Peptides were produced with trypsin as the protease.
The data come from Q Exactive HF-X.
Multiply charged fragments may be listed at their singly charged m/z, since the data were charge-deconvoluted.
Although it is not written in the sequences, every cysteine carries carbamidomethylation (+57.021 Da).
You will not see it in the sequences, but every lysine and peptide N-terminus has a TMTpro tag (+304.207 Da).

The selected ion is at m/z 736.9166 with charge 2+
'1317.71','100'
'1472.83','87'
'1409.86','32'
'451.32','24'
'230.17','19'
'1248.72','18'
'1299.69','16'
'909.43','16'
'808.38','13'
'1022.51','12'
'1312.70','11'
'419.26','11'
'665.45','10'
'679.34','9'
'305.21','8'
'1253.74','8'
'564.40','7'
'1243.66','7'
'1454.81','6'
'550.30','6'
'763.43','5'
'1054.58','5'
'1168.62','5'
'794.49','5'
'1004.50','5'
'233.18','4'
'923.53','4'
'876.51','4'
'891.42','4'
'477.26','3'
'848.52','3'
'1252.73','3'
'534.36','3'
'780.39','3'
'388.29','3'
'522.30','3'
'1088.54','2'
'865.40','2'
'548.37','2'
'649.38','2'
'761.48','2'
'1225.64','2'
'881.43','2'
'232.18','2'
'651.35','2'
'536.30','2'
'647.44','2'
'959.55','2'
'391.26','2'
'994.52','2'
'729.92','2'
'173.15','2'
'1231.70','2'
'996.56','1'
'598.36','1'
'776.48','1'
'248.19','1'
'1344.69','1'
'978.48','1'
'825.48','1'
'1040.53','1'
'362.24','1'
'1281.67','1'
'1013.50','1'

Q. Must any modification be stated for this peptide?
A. Yes, the peptide bears deamidation on Q4.

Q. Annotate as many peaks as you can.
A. 451.32 is y1, 564.40 is y2, 665.45 is y3, 794.49 is y4, 923.53 is y5, 1054.58 is y6, 419.26 is b1, 550.30 is b2, 679.34 is b3, 808.38 is b4, 909.43 is b5, 1022.51 is b6, 647.44 is y3-H2O, 776.48 is y4-H2O, 891.42 is b5-H2O, 1004.50 is b6-H2O, 391.26 is a1, 522.30 is a2, 651.35 is a3, 780.39 is a4, 881.43 is a5, 994.52 is a6, 1472.83 is precursor, 305.21 is tag ion

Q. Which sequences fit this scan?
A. {"NMEQ(deam)TIK": "99%"}